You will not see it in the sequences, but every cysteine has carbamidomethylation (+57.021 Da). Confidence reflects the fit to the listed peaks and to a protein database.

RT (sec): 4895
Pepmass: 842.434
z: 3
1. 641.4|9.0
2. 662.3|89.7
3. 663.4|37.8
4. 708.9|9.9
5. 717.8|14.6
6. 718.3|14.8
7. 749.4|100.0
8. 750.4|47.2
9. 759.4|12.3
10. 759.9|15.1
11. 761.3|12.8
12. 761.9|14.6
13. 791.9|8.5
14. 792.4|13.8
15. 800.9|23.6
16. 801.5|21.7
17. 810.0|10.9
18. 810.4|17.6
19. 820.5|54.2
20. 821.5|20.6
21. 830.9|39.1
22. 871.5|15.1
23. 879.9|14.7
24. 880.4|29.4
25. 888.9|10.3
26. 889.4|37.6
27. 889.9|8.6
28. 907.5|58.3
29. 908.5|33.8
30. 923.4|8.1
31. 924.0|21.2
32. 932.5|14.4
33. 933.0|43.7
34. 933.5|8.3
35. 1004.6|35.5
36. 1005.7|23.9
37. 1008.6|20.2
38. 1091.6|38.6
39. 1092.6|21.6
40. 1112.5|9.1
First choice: SPVITLNHAASPLDTTSASPYVQR
Posterior probability: 90%
Monoisotopic mass: 2524.2922 Da; Intensity explained: 66%; Bonds covered: 7 of 23; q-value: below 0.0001; Organism: Prymnesium parvum; Measured neutral mass: 2524.280 Da
Identified fragments: y5 (662.3), y5 13C (663.4), b14²⁺ or y13-H2O²⁺ (708.9), y6 (749.4), y6 13C (750.4), b15²⁺ (759.4), y14²⁺ (761.9), b16-H2O²⁺ (800.9), b16²⁺ (810.0), y7 (820.5), y7 13C (821.5), b18²⁺ (889.4), y8 (907.5), y8 13C (908.5), b19²⁺ (932.5), b10 (1004.6), b10 13C (1005.7), y9 (1008.6), b11 (1091.6)

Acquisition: Sample source (organism): Prymnesium parvum. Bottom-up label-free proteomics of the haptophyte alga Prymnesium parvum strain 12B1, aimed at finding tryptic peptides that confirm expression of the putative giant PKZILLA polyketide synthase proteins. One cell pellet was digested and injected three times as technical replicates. Conditions of this sample: strain: 12B1; material: lyophilized cell pellet; extract: tryptic peptides (urea/SDS lysate). The protein sample was treated with trypsin for digestion. Spectra were recorded on Orbitrap Fusion using CID fragmentation. Fragment m/z values are accurate only to about 0.5.